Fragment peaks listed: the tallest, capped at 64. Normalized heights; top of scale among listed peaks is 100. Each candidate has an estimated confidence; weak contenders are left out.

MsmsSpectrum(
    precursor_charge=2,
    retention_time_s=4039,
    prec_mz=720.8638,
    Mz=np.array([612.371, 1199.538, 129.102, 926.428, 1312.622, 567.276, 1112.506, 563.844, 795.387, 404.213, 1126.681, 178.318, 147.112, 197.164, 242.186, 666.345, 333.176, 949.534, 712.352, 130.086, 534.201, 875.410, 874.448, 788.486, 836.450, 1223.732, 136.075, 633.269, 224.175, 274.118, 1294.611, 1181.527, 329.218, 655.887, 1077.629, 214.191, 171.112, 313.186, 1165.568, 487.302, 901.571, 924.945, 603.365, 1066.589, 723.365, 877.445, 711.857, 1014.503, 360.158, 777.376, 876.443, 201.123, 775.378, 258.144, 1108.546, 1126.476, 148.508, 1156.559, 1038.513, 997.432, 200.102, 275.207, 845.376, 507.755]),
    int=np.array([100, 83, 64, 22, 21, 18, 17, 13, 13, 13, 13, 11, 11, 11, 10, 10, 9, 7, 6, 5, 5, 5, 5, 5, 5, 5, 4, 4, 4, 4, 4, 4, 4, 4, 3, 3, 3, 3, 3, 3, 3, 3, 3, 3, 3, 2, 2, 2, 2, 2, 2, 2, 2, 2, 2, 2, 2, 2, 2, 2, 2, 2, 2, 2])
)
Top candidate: KISWMEVYAGEK, 0.99
PTMs: none; Calculated mass: 1439.7119 Da; Intensity explained: 61%; Cleavages seen: 11 of 11; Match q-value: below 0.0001; Neutral mass: 1439.713 Da; Residues the ladder does not order: none
Fragment matches: y1 +K at 147.112 | y3 +GE at 333.176 | y4 +A at 404.213 | y5 +Y at 567.276 | y6 +V at 666.345 | y7 +E at 795.387 | y8 +M at 926.428 | y9 +W at 1112.506 | y10 +S at 1199.538 | y11 +I at 1312.622 | b2 +KI at 242.186 | b3 +S at 329.218 | b6 +WME at 775.378 | b7 +V at 874.448 | b9 +YA at 1108.546 | b10 +G at 1165.568 | b11 +E at 1294.611 | y1-H2O at 129.102 | y1-NH3 at 130.086 | y2-H2O at 258.144 | y7-H2O at 777.376 | y10-H2O at 1181.527 | b2-H2O at 224.175 | a2 at 214.191 | precursor-H2O^2 at 711.857 | precursor-NH3^2 at 712.352 | internal IS at 201.123 | internal SW at 274.118 | internal MEV at 360.158 | internal SWME at 534.201 | imm. Y at 136.075

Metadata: Conditions of this sample: organism: Homo sapiens; method: Orbitrap Fusion Lumos, trypsin digest, EThcD. Peptides were generated by digestion with trypsin. Which fragmentation method? HCD.